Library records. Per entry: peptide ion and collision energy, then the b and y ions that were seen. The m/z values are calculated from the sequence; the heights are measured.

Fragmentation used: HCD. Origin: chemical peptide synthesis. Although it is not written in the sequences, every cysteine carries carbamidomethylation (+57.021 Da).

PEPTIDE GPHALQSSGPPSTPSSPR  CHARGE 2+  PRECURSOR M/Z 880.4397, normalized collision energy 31
155.081 5 b2
175.119 7 y1
272.172 20 y2
292.140 72 b3
359.204 11 y3
363.178 97 b4
446.236 3 y4
463.241 3 y9++
476.262 69 b5
543.289 66 y5
604.320 41 b6
644.336 11 y6
691.352 16 b7
731.368 5 y7
778.384 16 b8
803.403 52 y16++
828.421 15 y8
835.406 21 b9
851.929 7 y17++
925.474 79 y9
932.458 3 b10
982.495 57 y10
1069.527 52 y11
1116.543 3 b12
1156.559 100 y12
1217.591 13 b13
1284.618 82 y13
1397.702 72 y14
1468.739 46 y15
1488.708 3 b16
1605.798 8 y16

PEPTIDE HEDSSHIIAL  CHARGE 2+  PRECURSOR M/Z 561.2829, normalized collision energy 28
132.102 2 y1
203.139 6 y2
267.109 4 b2
316.223 4 y3
347.133 79 b6++
382.136 1 b3
403.675 100 b7++
460.217 50 b8++
495.736 40 b9++
556.200 4 b5
693.259 37 b6
806.343 17 b7
855.457 2 y8
919.427 3 b8
984.500 3 y9

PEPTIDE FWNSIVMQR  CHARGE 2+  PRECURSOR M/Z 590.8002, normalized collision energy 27
175.119 6 y1
303.178 6 y2
334.155 39 b2
424.226 3 y7++
434.218 14 y3
448.198 8 b3
533.286 37 y4
535.230 5 b4
646.370 15 y5
648.314 1 b5
733.403 31 y6
847.445 100 y7
1033.525 6 y8

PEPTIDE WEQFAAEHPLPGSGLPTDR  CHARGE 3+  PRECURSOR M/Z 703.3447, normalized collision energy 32
175.119 25 y1
244.627 2 y4++
290.146 2 y2
316.129 26 b2
444.188 9 b3
450.233 23 y9++
488.246 26 y4
500.220 1 b8++
555.301 6 y11++
601.330 2 y5
623.831 11 y12++
658.352 6 y6
723.870 6 y14++
745.384 6 y7
759.389 16 y15++
802.405 10 y8
832.923 22 y16++
862.373 1 b7
896.952 18 y17++
899.458 100 y9
961.474 15 y18++
999.432 2 b8
1012.542 7 y10
1096.485 1 b9
1109.595 76 y11
1209.569 1 b10
1246.654 7 y12
1375.696 2 y13
1446.734 2 y14

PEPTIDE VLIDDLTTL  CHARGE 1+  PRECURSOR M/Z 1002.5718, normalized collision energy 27
213.160 20 b2
326.244 11 b3
334.197 7 y3
441.271 15 b4
556.298 100 b5
562.308 6 y5
669.382 56 b6
677.335 8 y6
770.429 39 b7
790.419 10 y7
871.477 22 b8

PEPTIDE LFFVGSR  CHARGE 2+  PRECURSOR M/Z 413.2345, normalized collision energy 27
175.119 3 y1
261.160 22 b2
283.158 2 y5++
319.172 18 y3
408.228 3 b3
418.241 24 y4
565.309 100 y5
712.378 20 y6

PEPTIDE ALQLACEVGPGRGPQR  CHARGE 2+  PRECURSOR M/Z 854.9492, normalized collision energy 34
175.119 64 y1
185.128 25 b2
313.187 100 b3
400.230 15 y3
426.271 24 b4
457.252 37 y4
462.262 56 y9++
497.308 12 b5
526.783 13 y10++
606.799 9 y11++
642.317 10 y12++
657.339 7 b6
698.859 23 y13++
762.889 22 y14++
767.427 17 y7
786.381 11 b7
819.431 7 y15++
824.449 22 y8
923.517 17 y9
1252.647 21 b12
1283.627 18 y12
1534.779 12 b15